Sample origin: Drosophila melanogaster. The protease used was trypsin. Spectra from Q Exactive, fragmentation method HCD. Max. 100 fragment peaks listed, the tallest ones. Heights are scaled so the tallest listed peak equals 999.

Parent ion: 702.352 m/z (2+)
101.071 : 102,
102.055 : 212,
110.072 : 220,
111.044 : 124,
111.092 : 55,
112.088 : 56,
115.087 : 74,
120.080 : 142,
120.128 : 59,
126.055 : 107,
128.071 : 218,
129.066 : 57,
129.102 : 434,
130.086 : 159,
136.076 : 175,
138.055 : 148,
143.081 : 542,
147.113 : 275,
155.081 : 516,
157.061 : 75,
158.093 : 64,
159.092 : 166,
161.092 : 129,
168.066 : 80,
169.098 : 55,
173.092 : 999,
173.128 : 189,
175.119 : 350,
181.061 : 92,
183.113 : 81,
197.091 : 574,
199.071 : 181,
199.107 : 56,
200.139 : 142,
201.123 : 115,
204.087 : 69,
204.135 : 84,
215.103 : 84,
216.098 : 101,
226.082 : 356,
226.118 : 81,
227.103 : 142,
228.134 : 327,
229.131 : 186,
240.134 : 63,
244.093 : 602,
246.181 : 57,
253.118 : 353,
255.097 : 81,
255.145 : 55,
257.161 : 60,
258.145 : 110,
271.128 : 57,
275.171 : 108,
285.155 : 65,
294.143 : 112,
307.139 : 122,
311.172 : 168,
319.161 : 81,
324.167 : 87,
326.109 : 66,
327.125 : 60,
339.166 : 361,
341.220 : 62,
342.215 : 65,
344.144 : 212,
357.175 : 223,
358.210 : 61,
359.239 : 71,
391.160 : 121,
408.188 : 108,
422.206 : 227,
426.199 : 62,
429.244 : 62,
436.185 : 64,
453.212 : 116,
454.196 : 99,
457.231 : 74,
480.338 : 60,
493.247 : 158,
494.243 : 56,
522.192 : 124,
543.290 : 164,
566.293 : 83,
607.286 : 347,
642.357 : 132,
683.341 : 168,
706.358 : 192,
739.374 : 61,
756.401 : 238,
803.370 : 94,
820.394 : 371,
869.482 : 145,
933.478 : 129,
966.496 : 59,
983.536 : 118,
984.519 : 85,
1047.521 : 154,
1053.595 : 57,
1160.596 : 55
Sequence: ENLNLNVNAM(ox)QK, probability 0.99
Bonds covered: 10 of 11 | Organism: Drosophila melanogaster | Measured neutral mass: 1402.689 Da | Order not fixed by the main ion series: E1-N2
Annotated peaks:
b2: 244.093
y1-H2O: 129.102
y7: 820.394
b3-H2O: 339.166
b2-H2O: 226.082
y5: 607.286
y1: 147.113
y7-CH4SO: 756.401
y3: 422.206
b3: 357.175
a1: 102.055
y6: 706.358
y5-CH4SO: 543.290
y1-NH3: 130.086
y4: 493.247
y9: 1047.521
y8-CH4SO: 869.482
y6-CH4SO: 642.357
y8: 933.478
b4-H2O: 453.212
y2-NH3: 258.145
y2: 275.171
immonium Q: 101.071
a2: 216.098
b4-NH3: 454.196
y7-NH3: 803.370
b5-H2O: 566.293
VNA internal: 285.155
LNL internal: 341.220
y4-CH4SO: 429.244
y3-CH4SO: 358.210
y2-H2O: 257.161
y10: 1160.596